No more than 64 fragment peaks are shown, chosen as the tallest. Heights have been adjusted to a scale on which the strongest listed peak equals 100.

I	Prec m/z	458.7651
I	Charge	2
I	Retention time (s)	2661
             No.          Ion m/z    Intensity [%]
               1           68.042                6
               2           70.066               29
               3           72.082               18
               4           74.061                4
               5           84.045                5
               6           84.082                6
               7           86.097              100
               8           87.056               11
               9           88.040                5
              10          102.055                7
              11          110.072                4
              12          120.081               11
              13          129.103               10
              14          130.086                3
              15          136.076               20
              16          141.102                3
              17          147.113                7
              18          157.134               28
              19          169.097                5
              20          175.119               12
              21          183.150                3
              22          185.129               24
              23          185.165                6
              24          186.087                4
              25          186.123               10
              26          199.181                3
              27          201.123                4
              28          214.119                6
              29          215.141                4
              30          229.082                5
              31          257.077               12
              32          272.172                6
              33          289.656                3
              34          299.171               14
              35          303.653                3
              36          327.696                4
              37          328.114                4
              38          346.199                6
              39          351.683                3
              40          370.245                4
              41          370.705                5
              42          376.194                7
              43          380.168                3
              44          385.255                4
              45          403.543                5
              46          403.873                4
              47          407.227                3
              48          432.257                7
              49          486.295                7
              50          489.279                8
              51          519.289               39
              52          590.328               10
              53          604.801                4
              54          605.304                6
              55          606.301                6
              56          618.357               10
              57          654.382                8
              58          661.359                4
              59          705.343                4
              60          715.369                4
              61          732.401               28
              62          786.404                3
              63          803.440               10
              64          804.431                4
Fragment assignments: 175.119 -> y1 | 432.257 -> y4 | 519.289 -> y5 | 618.357 -> y6 | 732.401 -> y7 | 803.440 -> y8 | 185.129 -> b2 | 299.171 -> b3 | 715.369 -> y7-NH3 | 786.404 -> y8-NH3 | 157.134 -> a2 | 186.087 -> internal-AN | 186.123 -> internal-NV-CO | 201.123 -> internal-SL | 214.119 -> internal-NV | 72.082 -> Imm-V | 86.097 -> Imm-L/I | 87.056 -> Imm-N
Peptide: LANVSSLGR
Conf.: 0.99
Modified residues: none
Elemental formula: C38H69N13O13
Mass error: +2.0 ppm
Cleavages seen: 6 of 8
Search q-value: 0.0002
Protein's organism: Pristionchus pacificus

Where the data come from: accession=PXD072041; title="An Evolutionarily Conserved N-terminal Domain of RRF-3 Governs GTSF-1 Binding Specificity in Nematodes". Organisms in this study: Caenorhabditis briggsae and Pristionchus pacificus. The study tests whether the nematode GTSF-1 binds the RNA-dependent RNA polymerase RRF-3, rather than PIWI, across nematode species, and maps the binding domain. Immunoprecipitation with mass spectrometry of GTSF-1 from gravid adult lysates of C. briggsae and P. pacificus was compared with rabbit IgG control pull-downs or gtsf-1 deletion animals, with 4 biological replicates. Conditions of this sample: material: whole animals (gravid adults); genotype: wild type; treatment: IgG control (rabbit IgG); time: adult; extract: immunoprecipitation. Proteins were subjected to digestion with trypsin. Fragmentation: HCD; instrument: Q Exactive Plus.